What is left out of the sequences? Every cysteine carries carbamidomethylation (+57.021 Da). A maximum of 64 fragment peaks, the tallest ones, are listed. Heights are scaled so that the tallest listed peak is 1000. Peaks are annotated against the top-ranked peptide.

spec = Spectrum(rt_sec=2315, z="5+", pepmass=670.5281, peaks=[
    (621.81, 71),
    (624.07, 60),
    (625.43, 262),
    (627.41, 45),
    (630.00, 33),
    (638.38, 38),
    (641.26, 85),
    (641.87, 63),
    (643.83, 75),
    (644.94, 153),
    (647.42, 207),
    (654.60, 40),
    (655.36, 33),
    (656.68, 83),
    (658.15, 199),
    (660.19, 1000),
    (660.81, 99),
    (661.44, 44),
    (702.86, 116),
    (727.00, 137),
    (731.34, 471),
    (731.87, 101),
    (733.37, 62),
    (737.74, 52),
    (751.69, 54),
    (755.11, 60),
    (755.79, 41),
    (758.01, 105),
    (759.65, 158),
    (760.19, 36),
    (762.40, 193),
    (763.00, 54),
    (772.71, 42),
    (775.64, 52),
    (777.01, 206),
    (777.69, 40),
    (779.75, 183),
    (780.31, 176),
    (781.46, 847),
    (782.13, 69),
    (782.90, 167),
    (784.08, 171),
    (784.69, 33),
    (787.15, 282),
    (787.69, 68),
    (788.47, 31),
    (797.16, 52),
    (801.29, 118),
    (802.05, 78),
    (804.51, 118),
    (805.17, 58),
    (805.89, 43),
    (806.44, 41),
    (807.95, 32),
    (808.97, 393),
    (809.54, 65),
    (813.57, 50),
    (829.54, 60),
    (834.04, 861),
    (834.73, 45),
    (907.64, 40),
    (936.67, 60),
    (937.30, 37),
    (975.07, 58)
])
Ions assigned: none made
Leading candidate: (ac)-MAGGGGDLSTRMFTEDQGVDDRLLYDIVFK [low, 40%]; MAGGGGDLSTRMFTEDQGVDDRLLYDIVFK(ac) [very low, 5%]; something unlisted [low, 55%]
The peaks do not settle the modification site.

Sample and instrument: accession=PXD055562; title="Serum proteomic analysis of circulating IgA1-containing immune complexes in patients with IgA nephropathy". Sample source (organism): Homo sapiens. Digestion: trypsin. Data acquired on LTQ Orbitrap Velos. Fragments were measured at unit resolution, so match them within 0.5 m/z.